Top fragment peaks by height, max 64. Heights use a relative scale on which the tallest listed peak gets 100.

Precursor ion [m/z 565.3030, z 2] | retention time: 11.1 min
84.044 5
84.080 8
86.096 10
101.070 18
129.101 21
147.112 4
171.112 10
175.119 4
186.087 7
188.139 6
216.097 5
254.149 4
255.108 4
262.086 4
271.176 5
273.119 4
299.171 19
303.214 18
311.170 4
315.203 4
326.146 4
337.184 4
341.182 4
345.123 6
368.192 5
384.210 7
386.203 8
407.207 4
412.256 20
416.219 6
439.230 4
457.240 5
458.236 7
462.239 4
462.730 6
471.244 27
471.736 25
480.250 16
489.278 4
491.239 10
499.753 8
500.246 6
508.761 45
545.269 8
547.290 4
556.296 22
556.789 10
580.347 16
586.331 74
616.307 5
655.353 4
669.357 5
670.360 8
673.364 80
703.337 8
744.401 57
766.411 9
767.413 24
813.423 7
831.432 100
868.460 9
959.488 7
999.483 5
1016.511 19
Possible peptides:
1. LGQSASPADRK: 99%
Modifications: none
Molecular formula: C46H80N16O17
Precursor mass error: +2.4 ppm
Intensity explained: 78%
Backbone bonds with an ion: 9 of 10
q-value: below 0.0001
Protein match: Calcium-dependent protein kinase 1 (CDPK2A, S8F5F3)
Location: 91-101
Order not shown by the fragments: A8-D9
Matched peaks: immonium Q-NH3 (84.04), immonium K-NH3 (84.08), immonium L/I (86.10), immonium Q (101.07), y(1)-H2O (129.10), y(1) (147.11), b(2) (171.11), int. GQ (186.09), int. QS (216.10), int. GQS-H2O (255.11), a(3) (271.18), int. GQS (273.12), b(3) (299.17), y(2) (303.21), y(6)++ (337.18), b(4)-H2O (368.19), b(4) (386.20), y(8)++ (416.22), b(5)-H2O (439.23), b(5) (457.24), y(9)-H2O++ (471.24), y(9)-NH3++ (471.74), y(9)++ (480.25), y(4) (489.28), y(10)-H2O++ (499.75), y(10)-NH3++ (500.25), y(10)++ (508.76), precursor-H2O++ (556.30), precursor-NH3++ (556.79), y(5) (586.33), y(6)-H2O (655.35), y(6) (673.36), y(7) (744.40), y(8)-H2O (813.42), y(8) (831.43), y(9) (959.49), y(10)-NH3 (999.48), y(10) (1016.51)

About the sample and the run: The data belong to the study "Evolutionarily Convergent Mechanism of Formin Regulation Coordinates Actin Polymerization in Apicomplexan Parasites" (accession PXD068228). The sample derives from Toxoplasma gondii ME49. Sample conditions: strain: ME49; extract: in-gel tryptic digest. The digestion used trypsin. Measurements were performed with Orbitrap Eclipse as the instrument.